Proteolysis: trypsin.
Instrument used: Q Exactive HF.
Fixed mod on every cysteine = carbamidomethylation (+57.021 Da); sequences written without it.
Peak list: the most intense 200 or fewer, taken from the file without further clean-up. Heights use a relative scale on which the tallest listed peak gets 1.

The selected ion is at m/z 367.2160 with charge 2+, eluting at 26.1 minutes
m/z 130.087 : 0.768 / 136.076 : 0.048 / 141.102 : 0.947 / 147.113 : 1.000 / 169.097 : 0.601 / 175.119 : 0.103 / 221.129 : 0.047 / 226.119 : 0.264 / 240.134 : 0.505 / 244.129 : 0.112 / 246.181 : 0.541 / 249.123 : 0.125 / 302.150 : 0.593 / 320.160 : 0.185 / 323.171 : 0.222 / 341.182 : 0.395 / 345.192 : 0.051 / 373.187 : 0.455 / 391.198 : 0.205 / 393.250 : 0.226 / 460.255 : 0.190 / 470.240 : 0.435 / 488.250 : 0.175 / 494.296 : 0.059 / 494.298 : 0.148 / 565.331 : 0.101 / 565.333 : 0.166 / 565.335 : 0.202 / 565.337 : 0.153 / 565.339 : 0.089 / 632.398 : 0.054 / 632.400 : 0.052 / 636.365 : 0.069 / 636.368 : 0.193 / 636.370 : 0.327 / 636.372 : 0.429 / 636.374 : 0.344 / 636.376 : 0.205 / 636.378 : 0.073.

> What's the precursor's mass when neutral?
Take the m/z, subtract 1.00728, multiply what remains by 2, and you get 732.417 Da.

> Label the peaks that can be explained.
130.09 = y1-NH3+; 141.10 = a2+; 147.11 = y1+; 169.10 = b2+; 221.13 = internal TF-CO; 226.12 = internal AAT-H2O; 240.13 = b3+; 244.13 = internal AAT; 246.18 = y2+; 249.12 = internal TF; 302.15 = internal ATF-H2O; 320.16 = internal ATF; 323.17 = b4-H2O+; 341.18 = b4+; 391.20 = internal AATF; 393.25 = y3+; 460.26 = a5+; 470.24 = b5-H2O+; 488.25 = b5+; 494.30 = y4+; 565.34 = y5+; 636.37 = y6+

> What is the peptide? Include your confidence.
PAATFVK, 98%

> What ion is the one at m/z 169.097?
The peak at m/z 169.097 is b2+: the first 2 residues (PA), charge 1+.